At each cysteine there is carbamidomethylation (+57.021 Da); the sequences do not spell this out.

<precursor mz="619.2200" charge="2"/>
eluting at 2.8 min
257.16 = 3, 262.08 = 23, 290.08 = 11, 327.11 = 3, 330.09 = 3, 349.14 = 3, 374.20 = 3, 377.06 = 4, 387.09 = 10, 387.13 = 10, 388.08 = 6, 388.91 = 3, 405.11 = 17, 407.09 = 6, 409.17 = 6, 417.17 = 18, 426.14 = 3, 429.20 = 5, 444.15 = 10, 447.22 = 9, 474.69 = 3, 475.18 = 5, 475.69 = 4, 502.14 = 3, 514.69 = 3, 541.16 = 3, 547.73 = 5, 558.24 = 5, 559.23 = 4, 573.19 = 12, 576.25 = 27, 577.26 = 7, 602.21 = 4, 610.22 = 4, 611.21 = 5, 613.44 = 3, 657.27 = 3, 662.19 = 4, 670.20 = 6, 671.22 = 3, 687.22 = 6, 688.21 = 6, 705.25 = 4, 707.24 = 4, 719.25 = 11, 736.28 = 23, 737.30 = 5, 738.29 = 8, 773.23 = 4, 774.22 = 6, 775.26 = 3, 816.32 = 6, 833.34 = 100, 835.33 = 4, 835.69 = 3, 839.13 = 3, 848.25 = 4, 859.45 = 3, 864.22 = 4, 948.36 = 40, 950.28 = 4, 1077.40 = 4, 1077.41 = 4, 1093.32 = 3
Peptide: CEDPCEGENK, very high, 99%
Calculated monoisotopic mass: 1236.4387 Da
Precursor mass error: -10.7 ppm
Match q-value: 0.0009
Neutral mass: 1236.425 Da
Order taken from the database: E8-K10
Fragment annotation:
447.22  y4
576.25  y5
736.28  y6
833.34  y7
417.17  y7²⁺
948.36  y8
474.69  y8²⁺
1077.41  y9
290.08  b2
405.11  b3
662.19  b5
848.25  b7
429.20  y4-H2O
558.24  y5-H2O
559.23  y5-NH3
719.25  y6-NH3
816.32  y7-NH3
387.09  b3-H2O
773.23  b6-H2O
262.08  a2
610.22  precursor-H2O²⁺
387.13  int. PCE
444.15  int. PCEG
573.19  int. PCEGE

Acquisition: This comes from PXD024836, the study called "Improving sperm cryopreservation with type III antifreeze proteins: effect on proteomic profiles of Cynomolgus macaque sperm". Sample conditions: organism: Macaca fascicularis; material: sperm. Proteolytic enzyme: trypsin. Spectra were acquired on timsTOF Pro.